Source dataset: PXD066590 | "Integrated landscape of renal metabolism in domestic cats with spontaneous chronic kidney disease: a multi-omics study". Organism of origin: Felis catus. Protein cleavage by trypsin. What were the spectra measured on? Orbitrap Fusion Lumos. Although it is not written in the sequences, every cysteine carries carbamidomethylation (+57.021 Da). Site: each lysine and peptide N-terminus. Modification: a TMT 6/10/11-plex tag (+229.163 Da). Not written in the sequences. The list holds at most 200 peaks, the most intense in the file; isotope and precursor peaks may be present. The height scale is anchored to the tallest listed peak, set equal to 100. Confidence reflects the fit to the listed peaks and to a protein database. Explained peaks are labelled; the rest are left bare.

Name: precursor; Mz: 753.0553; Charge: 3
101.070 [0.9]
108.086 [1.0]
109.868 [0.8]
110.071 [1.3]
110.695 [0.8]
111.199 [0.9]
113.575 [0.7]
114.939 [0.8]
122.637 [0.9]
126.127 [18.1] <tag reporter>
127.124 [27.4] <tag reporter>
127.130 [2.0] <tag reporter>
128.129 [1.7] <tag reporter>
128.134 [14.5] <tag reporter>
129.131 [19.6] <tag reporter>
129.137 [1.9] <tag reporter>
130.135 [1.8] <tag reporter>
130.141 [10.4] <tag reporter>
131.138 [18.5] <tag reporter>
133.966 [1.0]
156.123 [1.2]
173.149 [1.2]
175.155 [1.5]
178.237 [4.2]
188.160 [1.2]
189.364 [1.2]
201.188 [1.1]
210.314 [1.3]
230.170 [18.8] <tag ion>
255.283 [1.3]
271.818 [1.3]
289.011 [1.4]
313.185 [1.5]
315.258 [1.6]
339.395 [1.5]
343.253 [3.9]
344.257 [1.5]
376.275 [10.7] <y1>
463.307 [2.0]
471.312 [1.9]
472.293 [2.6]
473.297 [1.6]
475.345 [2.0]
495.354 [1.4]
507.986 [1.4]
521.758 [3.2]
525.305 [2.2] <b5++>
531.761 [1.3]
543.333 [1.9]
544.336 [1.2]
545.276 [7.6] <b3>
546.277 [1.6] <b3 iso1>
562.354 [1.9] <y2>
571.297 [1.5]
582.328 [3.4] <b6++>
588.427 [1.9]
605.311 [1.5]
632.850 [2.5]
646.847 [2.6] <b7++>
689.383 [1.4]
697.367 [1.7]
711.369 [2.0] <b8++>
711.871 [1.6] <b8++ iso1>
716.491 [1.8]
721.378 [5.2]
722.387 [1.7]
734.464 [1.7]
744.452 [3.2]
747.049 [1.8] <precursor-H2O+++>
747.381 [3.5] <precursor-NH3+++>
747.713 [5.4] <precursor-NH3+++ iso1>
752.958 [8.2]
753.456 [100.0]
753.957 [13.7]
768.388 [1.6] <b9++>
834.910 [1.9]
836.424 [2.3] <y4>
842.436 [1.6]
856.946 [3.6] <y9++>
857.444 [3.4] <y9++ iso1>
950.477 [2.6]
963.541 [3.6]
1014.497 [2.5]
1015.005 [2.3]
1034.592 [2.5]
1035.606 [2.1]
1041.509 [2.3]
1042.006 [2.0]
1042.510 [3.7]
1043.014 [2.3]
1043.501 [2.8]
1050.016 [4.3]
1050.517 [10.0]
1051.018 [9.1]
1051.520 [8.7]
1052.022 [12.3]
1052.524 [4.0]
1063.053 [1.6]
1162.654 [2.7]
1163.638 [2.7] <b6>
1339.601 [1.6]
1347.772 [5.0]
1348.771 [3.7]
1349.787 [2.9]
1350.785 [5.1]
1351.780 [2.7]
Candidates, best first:
  EADKFNEENCWK (firm, 99%)
Mods: only the fixed ones | Precursor mass error: -0.6 ppm | Protein's organism: Felis catus | Neutral mass: 2256.144 Da